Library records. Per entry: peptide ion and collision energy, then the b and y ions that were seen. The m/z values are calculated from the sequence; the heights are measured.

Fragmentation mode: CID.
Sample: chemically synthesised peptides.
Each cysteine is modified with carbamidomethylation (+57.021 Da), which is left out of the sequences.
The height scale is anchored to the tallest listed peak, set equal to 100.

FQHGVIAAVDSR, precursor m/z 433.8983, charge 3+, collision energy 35
175.119 (Intensität 1) y1
238.627 (Intensität 12) y4 2+
262.151 (Intensität 29) y2
274.145 (Intensität 14) y5 2+
276.134 (Intensität 2) b2
285.145 (Intensität 1) b5 2+
309.664 (Intensität 22) y6 2+
341.687 (Intensität 22) b6 2+
366.206 (Intensität 13) y7 2+
377.178 (Intensität 100) y3
413.193 (Intensität 63) b3
415.740 (Intensität 1) y8 2+
462.259 (Intensität 19) b9 2+
476.246 (Intensität 70) y4
512.780 (Intensität 2) y10 2+
519.772 (Intensität 28) b10 2+
547.283 (Intensität 57) y5
569.283 (Intensität 13) b5
618.321 (Intensität 30) y6
682.367 (Intensität 22) b6
731.405 (Intensität 2) y7
753.404 (Intensität 15) b7
824.441 (Intensität 12) b8

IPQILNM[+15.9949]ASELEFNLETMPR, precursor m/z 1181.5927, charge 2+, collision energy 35
339.203 (Intensität 8) b3
403.212 (Intensität 16) y3
452.287 (Intensität 24) b4
504.260 (Intensität 24) y4
565.371 (Intensität 18) b5
625.316 (Intensität 3) y10 2+
633.302 (Intensität 32) y5
679.414 (Intensität 24) b6
689.837 (Intensität 5) y11 2+
733.353 (Intensität 5) y12 2+
746.387 (Intensität 26) y6
768.872 (Intensität 5) y13 2+
826.449 (Intensität 16) b7
842.389 (Intensität 5) y14 2+
860.429 (Intensität 58) y7
897.486 (Intensität 21) b8
899.411 (Intensität 8) y15 2+
955.953 (Intensität 8) y16 2+
984.518 (Intensität 18) b9
1007.498 (Intensität 92) y8
1012.495 (Intensität 11) y17 2+
1076.524 (Intensität 16) y18 2+
1113.561 (Intensität 39) b10
1125.051 (Intensität 76) y19 2+
1136.541 (Intensität 100) y9
1226.645 (Intensität 18) b11
1249.625 (Intensität 53) y10
1355.688 (Intensität 21) b12
1378.667 (Intensität 32) y11
1465.699 (Intensität 61) y12
1502.756 (Intensität 13) b13
1536.736 (Intensität 47) y13
1616.799 (Intensität 11) b14
1683.772 (Intensität 16) y14
1729.883 (Intensität 11) b15
1797.815 (Intensität 37) y15
1858.926 (Intensität 11) b16
1910.899 (Intensität 21) y16
1959.973 (Intensität 5) b17

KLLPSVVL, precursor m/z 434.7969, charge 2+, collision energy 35
132.102 (Intensität 14) y1
231.170 (Intensität 19) y2
242.186 (Intensität 3) b2
319.715 (Intensität 2) b6 2+
355.270 (Intensität 52) b3
369.250 (Intensität 73) b7 2+
417.271 (Intensität 3) y4
452.323 (Intensität 2) b4
514.324 (Intensität 59) y5
627.408 (Intensität 6) y6
638.424 (Intensität 54) b6
737.492 (Intensität 100) b7

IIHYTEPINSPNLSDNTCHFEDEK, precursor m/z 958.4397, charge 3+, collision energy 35
276.155 (Intensität 3) y2
364.234 (Intensität 14) b3
391.182 (Intensität 3) y3
520.225 (Intensität 3) y4
527.298 (Intensität 8) b4
590.240 (Intensität 7) y9 2+
628.345 (Intensität 6) b5
667.293 (Intensität 8) y5
691.270 (Intensität 4) y11 2+
747.812 (Intensität 3) y12 2+
757.388 (Intensität 24) b6
790.409 (Intensität 1) b14 2+
804.352 (Intensität 6) y6
853.360 (Intensität 20) y14 2+
854.441 (Intensität 6) b7
896.876 (Intensität 10) y15 2+
904.944 (Intensität 1) b16 2+
964.383 (Intensität 3) y7
967.525 (Intensität 3) b8
1010.439 (Intensität 1) y17 2+
1058.966 (Intensität 100) y18 2+
1065.431 (Intensität 4) y8
1081.568 (Intensität 6) b9
1104.013 (Intensität 4) b19 2+
1123.487 (Intensität 15) y19 2+
1168.600 (Intensität 10) b10
1174.011 (Intensität 61) y20 2+
1177.547 (Intensität 6) b20 2+
1179.474 (Intensität 10) y9
1242.068 (Intensität 7) b21 2+
1255.542 (Intensität 56) y21 2+
1294.500 (Intensität 6) y10
1299.582 (Intensität 34) b22 2+
1324.072 (Intensität 11) y22 2+
1379.695 (Intensität 1) b12
1380.614 (Intensität 3) y23 2+
1381.532 (Intensität 11) y11
1492.779 (Intensität 1) b13
1494.617 (Intensität 1) y12
1694.838 (Intensität 3) b15
1705.712 (Intensität 4) y14

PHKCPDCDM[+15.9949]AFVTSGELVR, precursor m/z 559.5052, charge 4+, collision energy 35
175.119 (Intensität 3) y1
274.187 (Intensität 20) y2
330.687 (Intensität 17) y6 2+
368.166 (Intensität 3) b6 2+
381.211 (Intensität 47) y7 2+
387.271 (Intensität 23) y3
430.745 (Intensität 10) y8 2+
459.179 (Intensität 57) b11 3+
492.202 (Intensität 63) b12 3+
516.314 (Intensität 40) y4
525.884 (Intensität 37) b13 3+
539.798 (Intensität 27) y10 2+
573.336 (Intensität 77) y5
573.902 (Intensität 33) b15 3+
614.731 (Intensität 47) b10 2+
616.917 (Intensität 17) b16 3+
654.611 (Intensität 30) b17 3+
660.367 (Intensität 43) y6
688.265 (Intensität 80) b11 2+
737.799 (Intensität 100) b12 2+
761.415 (Intensität 57) y7
788.323 (Intensität 27) b13 2+
831.839 (Intensität 7) b14 2+
860.484 (Intensität 13) y8
924.871 (Intensität 13) b16 2+
981.413 (Intensität 3) b17 2+

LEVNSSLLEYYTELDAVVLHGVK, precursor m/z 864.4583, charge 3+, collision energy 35
243.134 (Intensität 1) b2
342.202 (Intensität 3) b3
411.763 (Intensität 1) y8 2+
440.262 (Intensität 2) y4
456.245 (Intensität 2) b4
543.277 (Intensität 2) b5
553.346 (Intensität 2) y5
630.309 (Intensität 1) b6
652.414 (Intensität 4) y6
722.396 (Intensität 3) y13 2+
743.393 (Intensität 3) b7
751.482 (Intensität 4) y7
803.927 (Intensität 10) y14 2+
822.520 (Intensität 4) y8
868.449 (Intensität 3) y15 2+
924.991 (Intensität 42) y16 2+
937.547 (Intensität 4) y9
981.533 (Intensität 24) y17 2+
985.520 (Intensität 2) b9
1025.049 (Intensität 38) y18 2+
1050.631 (Intensität 4) y10
1068.565 (Intensität 40) y19 2+
1125.586 (Intensität 71) y20 2+
1148.583 (Intensität 1) b10
1175.120 (Intensität 100) y21 2+
1179.673 (Intensität 1) y11
1239.642 (Intensität 6) y22 2+
1280.721 (Intensität 2) y12

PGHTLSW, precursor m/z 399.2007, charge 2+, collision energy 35
205.097 (Intensität 52) y1
292.129 (Intensität 100) y2
297.156 (Intensität 7) b6 2+
350.674 (Intensität 2) y6 2+
393.188 (Intensität 4) b4
405.213 (Intensität 2) y3
506.272 (Intensität 42) b5
593.304 (Intensität 53) b6
700.341 (Intensität 1) y6

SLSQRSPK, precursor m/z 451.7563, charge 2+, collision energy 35
147.113 (Intensität 7) y1
201.123 (Intensität 26) b2
244.166 (Intensität 16) y2
288.155 (Intensität 5) b3
308.182 (Intensität 7) y5 2+
331.198 (Intensität 12) y3
351.698 (Intensität 100) y6 2+
378.704 (Intensität 7) b7 2+
408.240 (Intensität 26) y7 2+
416.214 (Intensität 7) b4
487.299 (Intensität 16) y4
572.315 (Intensität 16) b5
615.357 (Intensität 21) y5
659.347 (Intensität 33) b6
702.389 (Intensität 98) y6
756.400 (Intensität 2) b7

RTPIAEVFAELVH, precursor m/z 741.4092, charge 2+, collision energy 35
255.145 (Intensität 6) y2
334.690 (Intensität 2) b6 2+
368.229 (Intensität 7) y3
384.224 (Intensität 4) b7 2+
457.758 (Intensität 5) b8 2+
468.293 (Intensität 2) b4
472.248 (Intensität 3) y8 2+
493.277 (Intensität 7) b9 2+
497.272 (Intensität 10) y4
557.798 (Intensität 27) b10 2+
564.308 (Intensität 2) y10 2+
568.309 (Intensität 4) y5
614.340 (Intensität 13) b11 2+
663.359 (Intensität 5) y12 2+
663.874 (Intensität 4) b12 2+
668.373 (Intensität 6) b6
715.377 (Intensität 11) y6
767.441 (Intensität 13) b7
914.509 (Intensität 4) b8
985.547 (Intensität 8) b9
1014.525 (Intensität 6) y9
1114.589 (Intensität 40) b10
1224.662 (Intensität 1) y11
1227.673 (Intensität 26) b11
1325.710 (Intensität 3) y12
1326.742 (Intensität 100) b12

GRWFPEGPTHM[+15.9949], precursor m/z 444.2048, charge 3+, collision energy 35
166.053 (Intensität 3) y1
251.110 (Intensität 20) y4 2+
274.142 (Intensität 2) b4 2+
279.621 (Intensität 50) y5 2+
303.112 (Intensität 2) y2
322.669 (Intensität 45) b5 2+
387.190 (Intensität 100) b6 2+
392.668 (Intensität 54) y7 2+
400.209 (Intensität 1) b3
404.160 (Intensität 5) y3
415.701 (Intensität 78) b7 2+
466.203 (Intensität 1) y8 2+
501.213 (Intensität 36) y4
514.751 (Intensität 2) b9 2+
547.278 (Intensität 50) b4
558.234 (Intensität 61) y5
559.242 (Intensität 16) y9 2+
583.281 (Intensität 6) b10 2+
687.277 (Intensität 9) y6
773.373 (Intensität 20) b6
784.329 (Intensität 3) y7
830.394 (Intensität 6) b7